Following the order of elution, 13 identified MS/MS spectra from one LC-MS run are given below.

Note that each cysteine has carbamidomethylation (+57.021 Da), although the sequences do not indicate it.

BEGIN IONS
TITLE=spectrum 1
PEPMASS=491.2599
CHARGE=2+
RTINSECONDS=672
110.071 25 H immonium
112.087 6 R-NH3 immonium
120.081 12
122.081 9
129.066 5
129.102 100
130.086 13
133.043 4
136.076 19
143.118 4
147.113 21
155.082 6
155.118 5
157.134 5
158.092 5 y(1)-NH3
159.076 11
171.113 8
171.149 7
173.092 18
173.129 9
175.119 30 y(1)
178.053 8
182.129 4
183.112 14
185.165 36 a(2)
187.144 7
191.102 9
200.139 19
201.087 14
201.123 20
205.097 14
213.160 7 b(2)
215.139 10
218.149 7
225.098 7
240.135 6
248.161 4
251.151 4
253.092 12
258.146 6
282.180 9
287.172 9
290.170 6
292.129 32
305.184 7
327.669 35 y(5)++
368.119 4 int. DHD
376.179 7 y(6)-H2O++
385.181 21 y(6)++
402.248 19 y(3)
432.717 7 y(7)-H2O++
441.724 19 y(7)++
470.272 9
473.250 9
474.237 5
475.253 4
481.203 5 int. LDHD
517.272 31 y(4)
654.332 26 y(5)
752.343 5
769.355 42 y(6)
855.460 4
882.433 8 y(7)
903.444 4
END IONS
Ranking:
* VLDHDINR - 99%
Backbone bonds with an ion: 6 of 7 | Order not fixed by the main ion series: I6-N7

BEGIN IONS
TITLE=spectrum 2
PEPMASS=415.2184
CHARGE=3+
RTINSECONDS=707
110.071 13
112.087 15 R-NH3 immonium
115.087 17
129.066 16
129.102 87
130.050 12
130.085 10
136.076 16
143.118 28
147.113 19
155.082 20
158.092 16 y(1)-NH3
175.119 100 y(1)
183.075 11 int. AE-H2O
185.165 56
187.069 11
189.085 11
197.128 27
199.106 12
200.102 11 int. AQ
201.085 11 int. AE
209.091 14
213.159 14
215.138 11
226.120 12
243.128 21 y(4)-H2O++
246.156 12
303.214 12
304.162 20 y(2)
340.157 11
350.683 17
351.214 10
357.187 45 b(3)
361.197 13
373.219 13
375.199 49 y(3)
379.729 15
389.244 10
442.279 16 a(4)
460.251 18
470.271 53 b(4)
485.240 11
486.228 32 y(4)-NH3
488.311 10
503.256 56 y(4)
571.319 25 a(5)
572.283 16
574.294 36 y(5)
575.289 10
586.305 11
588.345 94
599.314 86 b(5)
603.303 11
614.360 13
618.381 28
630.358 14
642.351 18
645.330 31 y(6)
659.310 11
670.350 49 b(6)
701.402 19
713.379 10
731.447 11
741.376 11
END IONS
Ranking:
* RAELEAAQAER - 99%
Backbone bonds with an ion: 8 of 10 | Order not fixed by the main ion series: R1-E3

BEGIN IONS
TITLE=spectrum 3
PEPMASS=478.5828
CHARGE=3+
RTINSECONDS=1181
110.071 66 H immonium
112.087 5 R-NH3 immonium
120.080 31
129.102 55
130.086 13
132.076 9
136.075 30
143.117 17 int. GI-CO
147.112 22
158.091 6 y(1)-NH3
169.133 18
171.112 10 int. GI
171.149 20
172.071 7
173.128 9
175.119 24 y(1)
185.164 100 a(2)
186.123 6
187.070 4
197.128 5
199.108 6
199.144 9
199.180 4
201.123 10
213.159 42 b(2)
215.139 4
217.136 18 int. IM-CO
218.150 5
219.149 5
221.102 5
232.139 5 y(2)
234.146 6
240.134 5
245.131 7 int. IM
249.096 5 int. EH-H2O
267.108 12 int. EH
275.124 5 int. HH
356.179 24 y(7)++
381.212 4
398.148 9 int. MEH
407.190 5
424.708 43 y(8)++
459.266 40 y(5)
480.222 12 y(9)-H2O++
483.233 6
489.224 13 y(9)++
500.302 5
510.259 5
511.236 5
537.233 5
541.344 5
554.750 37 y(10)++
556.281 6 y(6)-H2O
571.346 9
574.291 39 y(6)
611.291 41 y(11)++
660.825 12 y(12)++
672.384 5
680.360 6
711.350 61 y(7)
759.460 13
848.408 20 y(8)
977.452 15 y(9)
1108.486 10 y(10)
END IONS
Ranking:
* IVIMEHHDGGIGR - 99%
Backbone bonds with an ion: 10 of 12 | Order not fixed by the main ion series: G9-I11

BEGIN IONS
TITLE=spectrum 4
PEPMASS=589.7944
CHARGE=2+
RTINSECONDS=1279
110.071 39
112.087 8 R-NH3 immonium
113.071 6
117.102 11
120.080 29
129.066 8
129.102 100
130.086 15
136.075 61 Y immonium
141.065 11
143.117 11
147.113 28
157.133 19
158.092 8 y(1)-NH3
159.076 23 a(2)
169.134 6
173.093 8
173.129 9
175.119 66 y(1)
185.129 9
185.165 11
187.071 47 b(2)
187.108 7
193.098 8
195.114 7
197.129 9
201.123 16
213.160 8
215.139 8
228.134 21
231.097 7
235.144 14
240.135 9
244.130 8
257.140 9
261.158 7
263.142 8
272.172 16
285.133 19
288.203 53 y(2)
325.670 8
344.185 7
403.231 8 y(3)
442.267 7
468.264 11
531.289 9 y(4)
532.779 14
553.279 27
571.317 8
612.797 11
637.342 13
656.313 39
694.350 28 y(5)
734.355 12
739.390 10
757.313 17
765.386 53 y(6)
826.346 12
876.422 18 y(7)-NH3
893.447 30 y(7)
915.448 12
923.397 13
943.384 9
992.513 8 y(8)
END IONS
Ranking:
* GEVQAYQDIR - 99%
Backbone bonds with an ion: 8 of 9 | Order not fixed by the main ion series: G1-E2

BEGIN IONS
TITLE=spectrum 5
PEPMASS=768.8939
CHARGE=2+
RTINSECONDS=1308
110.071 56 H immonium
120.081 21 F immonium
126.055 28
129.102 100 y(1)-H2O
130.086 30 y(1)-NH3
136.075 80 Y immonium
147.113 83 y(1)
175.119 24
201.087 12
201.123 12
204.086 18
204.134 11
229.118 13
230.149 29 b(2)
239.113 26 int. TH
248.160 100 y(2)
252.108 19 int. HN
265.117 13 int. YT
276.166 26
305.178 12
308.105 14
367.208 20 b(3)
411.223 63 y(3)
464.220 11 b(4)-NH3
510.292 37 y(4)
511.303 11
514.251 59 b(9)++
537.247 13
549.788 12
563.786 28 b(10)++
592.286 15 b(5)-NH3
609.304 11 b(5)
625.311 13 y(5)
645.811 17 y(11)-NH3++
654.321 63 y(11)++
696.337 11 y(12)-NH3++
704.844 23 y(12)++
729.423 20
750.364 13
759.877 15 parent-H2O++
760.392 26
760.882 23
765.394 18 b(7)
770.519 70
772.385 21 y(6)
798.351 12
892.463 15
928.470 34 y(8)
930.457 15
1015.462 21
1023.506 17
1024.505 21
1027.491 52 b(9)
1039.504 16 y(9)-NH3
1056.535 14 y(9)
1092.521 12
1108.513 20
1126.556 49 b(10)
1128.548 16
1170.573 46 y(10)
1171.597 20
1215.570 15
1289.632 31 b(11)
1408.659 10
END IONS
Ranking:
* KTHNQGVFDVYTK - 99%
Backbone bonds with an ion: 11 of 12 | Order not fixed by the main ion series: G6-V7

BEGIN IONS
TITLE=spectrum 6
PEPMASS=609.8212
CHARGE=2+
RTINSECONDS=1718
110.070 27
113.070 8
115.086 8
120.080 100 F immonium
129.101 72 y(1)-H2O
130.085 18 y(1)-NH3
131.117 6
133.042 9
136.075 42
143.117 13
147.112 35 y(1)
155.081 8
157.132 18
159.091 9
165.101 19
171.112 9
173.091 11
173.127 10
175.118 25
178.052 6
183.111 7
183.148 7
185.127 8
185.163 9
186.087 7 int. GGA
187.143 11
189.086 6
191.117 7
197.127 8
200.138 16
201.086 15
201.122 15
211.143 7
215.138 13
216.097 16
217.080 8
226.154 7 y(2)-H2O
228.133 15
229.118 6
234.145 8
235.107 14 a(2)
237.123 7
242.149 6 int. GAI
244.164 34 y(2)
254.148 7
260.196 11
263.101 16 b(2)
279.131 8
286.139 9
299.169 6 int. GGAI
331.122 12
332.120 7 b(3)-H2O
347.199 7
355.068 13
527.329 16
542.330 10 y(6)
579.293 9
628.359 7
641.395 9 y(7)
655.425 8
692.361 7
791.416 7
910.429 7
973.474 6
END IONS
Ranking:
* FDSEVVGGAIPK - 90%
Backbone bonds with an ion: 5 of 11 | Order not fixed by the main ion series: F1-D2, S3-V5, G7-I10

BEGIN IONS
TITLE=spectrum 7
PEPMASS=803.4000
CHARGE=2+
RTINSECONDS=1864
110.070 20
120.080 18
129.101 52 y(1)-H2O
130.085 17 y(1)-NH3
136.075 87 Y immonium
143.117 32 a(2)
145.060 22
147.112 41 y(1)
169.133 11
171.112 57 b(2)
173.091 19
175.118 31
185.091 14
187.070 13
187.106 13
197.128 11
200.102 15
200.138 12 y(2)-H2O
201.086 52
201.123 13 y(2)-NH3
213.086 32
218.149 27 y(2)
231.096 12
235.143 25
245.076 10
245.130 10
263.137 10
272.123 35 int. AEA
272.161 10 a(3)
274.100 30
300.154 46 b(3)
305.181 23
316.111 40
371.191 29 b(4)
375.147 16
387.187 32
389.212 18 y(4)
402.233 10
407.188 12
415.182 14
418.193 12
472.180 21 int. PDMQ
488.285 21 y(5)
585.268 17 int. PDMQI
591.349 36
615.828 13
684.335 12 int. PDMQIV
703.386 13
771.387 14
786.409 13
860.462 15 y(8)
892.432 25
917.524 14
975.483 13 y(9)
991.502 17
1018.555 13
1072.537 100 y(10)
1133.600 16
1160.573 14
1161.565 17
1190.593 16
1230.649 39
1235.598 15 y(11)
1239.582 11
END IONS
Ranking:
* VAEAYPDMQIVGNAK - 99%
Backbone bonds with an ion: 10 of 14 | Order not fixed by the main ion series: V1-A2, M8-I10, G12-N13

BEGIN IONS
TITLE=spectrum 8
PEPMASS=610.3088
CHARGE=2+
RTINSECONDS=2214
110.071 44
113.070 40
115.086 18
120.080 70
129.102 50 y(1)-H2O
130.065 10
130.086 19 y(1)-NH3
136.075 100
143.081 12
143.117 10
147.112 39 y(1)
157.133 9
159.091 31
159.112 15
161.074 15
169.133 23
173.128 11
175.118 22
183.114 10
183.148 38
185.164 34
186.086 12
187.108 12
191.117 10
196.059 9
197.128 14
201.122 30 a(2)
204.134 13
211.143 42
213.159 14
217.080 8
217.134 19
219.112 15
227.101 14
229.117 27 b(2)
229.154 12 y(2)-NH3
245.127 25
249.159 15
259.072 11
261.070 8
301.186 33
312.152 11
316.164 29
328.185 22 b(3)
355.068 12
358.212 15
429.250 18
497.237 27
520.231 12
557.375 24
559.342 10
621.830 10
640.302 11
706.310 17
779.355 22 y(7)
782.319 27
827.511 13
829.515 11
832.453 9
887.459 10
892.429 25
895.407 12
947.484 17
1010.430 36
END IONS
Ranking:
* LDVLDGMETVK - 90%
Backbone bonds with an ion: 4 of 10 | Order not fixed by the main ion series: L1-D2, D5-V10

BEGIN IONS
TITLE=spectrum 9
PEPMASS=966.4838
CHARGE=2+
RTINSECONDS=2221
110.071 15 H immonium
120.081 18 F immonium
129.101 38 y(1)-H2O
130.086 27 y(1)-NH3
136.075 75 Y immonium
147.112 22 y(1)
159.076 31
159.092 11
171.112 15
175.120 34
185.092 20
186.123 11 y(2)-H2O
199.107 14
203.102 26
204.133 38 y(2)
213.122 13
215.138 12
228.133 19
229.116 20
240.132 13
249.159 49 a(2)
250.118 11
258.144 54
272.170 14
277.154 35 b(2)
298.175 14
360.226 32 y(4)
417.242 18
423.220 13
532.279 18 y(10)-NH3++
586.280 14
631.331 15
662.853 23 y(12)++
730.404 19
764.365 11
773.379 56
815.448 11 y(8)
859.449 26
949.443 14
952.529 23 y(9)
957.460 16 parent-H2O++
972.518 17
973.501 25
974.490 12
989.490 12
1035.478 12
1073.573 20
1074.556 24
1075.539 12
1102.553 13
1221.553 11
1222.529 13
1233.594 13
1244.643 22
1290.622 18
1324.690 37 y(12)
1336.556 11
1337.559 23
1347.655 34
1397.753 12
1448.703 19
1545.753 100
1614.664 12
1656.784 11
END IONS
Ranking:
* IYESDPFQHLDQVGVGK - 90%
Backbone bonds with an ion: 7 of 16 | Order not fixed by the main ion series: I1-Y2, E3-D5, P6-Q8, L10-V13, G14-V15

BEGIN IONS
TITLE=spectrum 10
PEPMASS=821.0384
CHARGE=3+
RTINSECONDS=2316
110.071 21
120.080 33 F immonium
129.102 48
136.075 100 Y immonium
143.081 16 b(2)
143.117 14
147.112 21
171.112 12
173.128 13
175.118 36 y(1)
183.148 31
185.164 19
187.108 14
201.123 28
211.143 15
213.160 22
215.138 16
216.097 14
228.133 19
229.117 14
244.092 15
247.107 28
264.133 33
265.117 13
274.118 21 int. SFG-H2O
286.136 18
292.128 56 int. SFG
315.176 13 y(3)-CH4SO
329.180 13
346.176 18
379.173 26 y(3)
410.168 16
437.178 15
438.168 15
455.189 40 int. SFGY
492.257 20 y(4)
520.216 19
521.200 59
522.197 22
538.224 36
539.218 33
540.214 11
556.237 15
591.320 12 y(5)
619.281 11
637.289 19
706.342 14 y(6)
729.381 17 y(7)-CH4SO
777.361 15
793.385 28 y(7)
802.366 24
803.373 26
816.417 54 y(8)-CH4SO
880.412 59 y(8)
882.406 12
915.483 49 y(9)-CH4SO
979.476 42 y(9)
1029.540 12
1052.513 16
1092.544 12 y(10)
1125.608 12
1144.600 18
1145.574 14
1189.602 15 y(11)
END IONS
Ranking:
* AATSESFGYNEDPIVSSDVIGM[Oxidation]R - 90%
Backbone bonds with an ion: 11 of 22 | Order not fixed by the main ion series: T3-D12, G21-M22

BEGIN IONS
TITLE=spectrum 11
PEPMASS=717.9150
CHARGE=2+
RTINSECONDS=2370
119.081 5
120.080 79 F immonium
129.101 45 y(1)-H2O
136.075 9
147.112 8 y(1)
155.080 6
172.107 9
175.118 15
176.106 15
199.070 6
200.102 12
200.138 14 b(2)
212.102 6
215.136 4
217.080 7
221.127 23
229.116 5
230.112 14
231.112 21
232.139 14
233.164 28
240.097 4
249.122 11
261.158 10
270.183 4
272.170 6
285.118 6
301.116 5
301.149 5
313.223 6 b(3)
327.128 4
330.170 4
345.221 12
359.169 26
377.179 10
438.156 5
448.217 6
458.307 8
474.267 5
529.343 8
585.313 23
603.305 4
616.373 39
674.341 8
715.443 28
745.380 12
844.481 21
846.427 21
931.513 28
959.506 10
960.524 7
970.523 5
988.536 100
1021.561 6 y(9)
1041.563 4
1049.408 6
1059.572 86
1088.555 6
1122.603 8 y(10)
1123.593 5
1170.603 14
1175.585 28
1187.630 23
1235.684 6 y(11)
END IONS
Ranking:
* AKLTTEEFIAAIK - 90%
Backbone bonds with an ion: 4 of 12 | Order not fixed by the main ion series: A1-K2, T5-I12

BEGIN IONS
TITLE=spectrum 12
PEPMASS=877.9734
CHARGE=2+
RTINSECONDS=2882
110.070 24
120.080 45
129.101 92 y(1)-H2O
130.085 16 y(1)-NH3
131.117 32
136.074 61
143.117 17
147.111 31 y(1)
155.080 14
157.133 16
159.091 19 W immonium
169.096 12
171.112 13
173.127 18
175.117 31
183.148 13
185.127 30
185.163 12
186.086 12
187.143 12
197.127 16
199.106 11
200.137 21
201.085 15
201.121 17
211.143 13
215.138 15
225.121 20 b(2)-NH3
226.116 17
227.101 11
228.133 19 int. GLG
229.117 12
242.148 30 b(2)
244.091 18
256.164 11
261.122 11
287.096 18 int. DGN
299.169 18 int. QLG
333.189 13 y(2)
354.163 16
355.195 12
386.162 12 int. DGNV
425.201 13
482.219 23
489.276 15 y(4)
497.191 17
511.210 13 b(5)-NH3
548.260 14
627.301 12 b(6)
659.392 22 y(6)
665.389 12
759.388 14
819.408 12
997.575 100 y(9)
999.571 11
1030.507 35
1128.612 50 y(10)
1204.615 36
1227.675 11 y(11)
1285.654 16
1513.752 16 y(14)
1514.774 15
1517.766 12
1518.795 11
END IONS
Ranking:
* LQDGNVMPQLGLGVWK - 90%
Backbone bonds with an ion: 8 of 15 | Order not fixed by the main ion series: L1-Q2, D3-N5, P8-L10, G11-L12, G13-V14

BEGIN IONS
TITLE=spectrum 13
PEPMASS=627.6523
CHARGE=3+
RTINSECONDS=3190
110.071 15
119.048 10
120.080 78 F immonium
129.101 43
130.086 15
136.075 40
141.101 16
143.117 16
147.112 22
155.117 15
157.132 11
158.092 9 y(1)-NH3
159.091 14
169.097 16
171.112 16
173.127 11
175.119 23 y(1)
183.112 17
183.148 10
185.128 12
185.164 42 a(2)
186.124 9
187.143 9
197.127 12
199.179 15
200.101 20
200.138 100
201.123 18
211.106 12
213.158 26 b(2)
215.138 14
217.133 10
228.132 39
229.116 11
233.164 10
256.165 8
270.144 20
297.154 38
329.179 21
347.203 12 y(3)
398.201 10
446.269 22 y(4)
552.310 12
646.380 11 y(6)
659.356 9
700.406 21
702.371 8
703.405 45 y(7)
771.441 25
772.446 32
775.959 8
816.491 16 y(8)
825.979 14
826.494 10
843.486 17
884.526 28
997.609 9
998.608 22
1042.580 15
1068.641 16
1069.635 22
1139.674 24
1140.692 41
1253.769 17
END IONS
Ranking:
* LVDENSFMEIGSLVTAR - 90%
Backbone bonds with an ion: 7 of 16 | Order not fixed by the main ion series: L1-V2, D3-E9, S12-L13, T15-A16
Probably mixed in: NITPAQIAAILASARPAKA, 3+, precursor 626.37. Ions: b(2) 228.132, b(3) 329.179, y(7) 700.406, y(8) 771.441, y(9) 884.526, y(10) 997.609, y(11) 1068.641

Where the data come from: The study tests how 312 therapeutic compounds affect the metaproteomes of six ex vivo cultured human gut microbiota, looking at functional redundancy and antimicrobial resistance proteins. This deposit holds two label-free runs from the drug-screen plates. Conditions of this sample: organism: human gut metagenome; material: feces (ex vivo cultured gut microbiota). Peptides were produced with trypsin as the protease. Recorded with HCD fragmentation (instrument: Orbitrap Exploris 480).